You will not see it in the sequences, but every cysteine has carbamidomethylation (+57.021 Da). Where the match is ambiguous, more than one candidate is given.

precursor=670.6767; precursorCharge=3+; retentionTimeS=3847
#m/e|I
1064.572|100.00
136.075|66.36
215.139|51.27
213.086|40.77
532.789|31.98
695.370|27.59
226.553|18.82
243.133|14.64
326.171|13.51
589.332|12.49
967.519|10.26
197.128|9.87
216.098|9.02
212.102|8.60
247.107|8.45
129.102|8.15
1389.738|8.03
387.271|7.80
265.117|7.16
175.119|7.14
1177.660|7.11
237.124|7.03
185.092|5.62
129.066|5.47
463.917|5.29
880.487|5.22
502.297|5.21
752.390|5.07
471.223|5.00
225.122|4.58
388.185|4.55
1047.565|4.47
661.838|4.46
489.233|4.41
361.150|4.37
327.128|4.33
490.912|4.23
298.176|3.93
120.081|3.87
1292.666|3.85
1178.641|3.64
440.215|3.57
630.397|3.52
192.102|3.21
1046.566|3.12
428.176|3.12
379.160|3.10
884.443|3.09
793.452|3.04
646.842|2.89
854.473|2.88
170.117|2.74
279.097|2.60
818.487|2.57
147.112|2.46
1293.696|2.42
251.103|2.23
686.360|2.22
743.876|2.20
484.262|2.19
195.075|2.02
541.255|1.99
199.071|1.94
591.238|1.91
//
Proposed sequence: EIYTNPDIPSSYKDVIR
Certainty: firm, 99%
Molecular formula: C90H140N22O30; Calculated monoisotopic mass: 2009.0106 Da; Precursor error: -1.1 ppm; Backbone bonds with an ion: 13 of 16; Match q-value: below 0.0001; Protein: ABC-type dipeptide transport system, periplasmic component (Ferpe_1837, H9UEE5); Location: 127-143; Organism: Fervidobacterium pennivorans; Precursor neutral mass: 2009.008 Da; Cleavage: one end was not made by the enzyme
Marked peaks:
ion	m/z
y1	175.119
y3	387.271
y4	502.297
y5	630.397
y6	793.452
y7	880.487
y8	967.519
y8^2+	484.262
y9	1064.572
y9^2+	532.789
y10	1177.660
y10^2+	589.332
y11^2+	646.842
y12	1389.738
y12^2+	695.370
y13^2+	752.390
y15^2+	884.443
b2	243.133
y9-H2O	1046.566
y12-H2O^2+	686.360
y13-NH3^2+	743.876
b2-H2O	225.122
b3-H2O	388.185
b4-H2O	489.233
a2	215.139
int PS	185.092
int NP	212.102
int PD	213.086
int TN	216.098
int YT-CO	237.124
int YT-H2O	247.107
int SY	251.103
int YT	265.117
int IPS	298.176
int PDI	326.171
int NPD	327.128
int YTN-H2O	361.150
int YTN	379.160
int TNPD	428.176
int NPDI	440.215
Y immonium	136.075

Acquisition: Derived from Fervidobacterium pennivorans DSM 9078. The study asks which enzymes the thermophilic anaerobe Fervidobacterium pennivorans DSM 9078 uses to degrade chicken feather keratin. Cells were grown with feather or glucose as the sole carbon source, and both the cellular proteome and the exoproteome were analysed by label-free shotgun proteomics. Sample conditions: strain: DSM 9078; genome: CP003260. Digest: trypsin. The instrument used was Orbitrap Exploris 480.